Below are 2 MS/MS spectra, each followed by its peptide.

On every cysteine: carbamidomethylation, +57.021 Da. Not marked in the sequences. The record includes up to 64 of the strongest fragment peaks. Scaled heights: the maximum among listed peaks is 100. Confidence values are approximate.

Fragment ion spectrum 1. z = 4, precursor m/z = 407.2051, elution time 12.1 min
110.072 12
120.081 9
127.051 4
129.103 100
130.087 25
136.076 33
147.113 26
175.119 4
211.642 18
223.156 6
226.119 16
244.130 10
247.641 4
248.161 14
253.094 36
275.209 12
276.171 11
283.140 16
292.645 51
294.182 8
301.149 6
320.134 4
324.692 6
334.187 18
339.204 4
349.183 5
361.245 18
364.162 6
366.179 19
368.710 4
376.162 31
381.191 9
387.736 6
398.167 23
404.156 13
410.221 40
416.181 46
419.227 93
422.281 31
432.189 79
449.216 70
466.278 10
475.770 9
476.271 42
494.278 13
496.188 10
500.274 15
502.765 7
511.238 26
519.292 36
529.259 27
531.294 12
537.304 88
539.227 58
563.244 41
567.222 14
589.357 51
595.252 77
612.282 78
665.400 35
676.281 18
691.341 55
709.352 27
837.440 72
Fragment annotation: 129.10 -> y1-H2O; 419.23 -> y7++; 537.30 -> y4; 612.28 -> b5-CH4SO; 449.22 -> b4-CH4SO; 416.18 -> int(GDKD); 410.22 -> y7-H2O++; 519.29 -> y4-H2O; 665.40 -> y5; 136.08 -> imm Y; 422.28 -> y3; 147.11 -> y1; 130.09 -> y1-NH3; 366.18 -> int(LHD); 676.28 -> b5; 211.64 -> y3++; 334.19 -> b3-CH4SO; 110.07 -> imm H; 275.21 -> y2; 475.77 -> y8++; 120.08 -> imm F; 301.15 -> int(GDK); 324.69 -> y5-NH3++
Interpretation: M(+15.99)LHDYIGDKDFKK 98%
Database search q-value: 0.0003

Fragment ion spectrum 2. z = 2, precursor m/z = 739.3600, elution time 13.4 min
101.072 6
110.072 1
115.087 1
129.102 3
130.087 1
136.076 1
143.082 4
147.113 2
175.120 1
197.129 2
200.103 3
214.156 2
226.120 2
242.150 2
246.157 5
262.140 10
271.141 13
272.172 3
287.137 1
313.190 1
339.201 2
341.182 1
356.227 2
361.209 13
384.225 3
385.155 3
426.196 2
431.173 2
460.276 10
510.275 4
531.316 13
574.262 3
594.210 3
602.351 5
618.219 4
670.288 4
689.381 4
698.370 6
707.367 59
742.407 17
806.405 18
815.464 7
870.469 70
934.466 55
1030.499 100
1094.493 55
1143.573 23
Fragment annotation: 1030.50 -> y11-CH4SO; 870.47 -> y10-CH4SO; 707.37 -> precursor-CH4SO++; 934.47 -> y10; 1094.49 -> y11; 806.41 -> y8; 742.41 -> y8-CH4SO; 271.14 -> b3; 531.32 -> y5; 361.21 -> y3; 262.14 -> y2; 460.28 -> y4; 101.07 -> imm Q; 602.35 -> y6; 143.08 -> b2; 129.10 -> y1-H2O; 384.23 -> b4; 242.15 -> int(AAV); 147.11 -> y1; 356.23 -> a4; 115.09 -> a2; 130.09 -> y1-NH3
Interpretation: AAQLCGAGM(+15.99)AAVVDK 99%
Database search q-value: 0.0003

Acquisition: Digest: trypsin.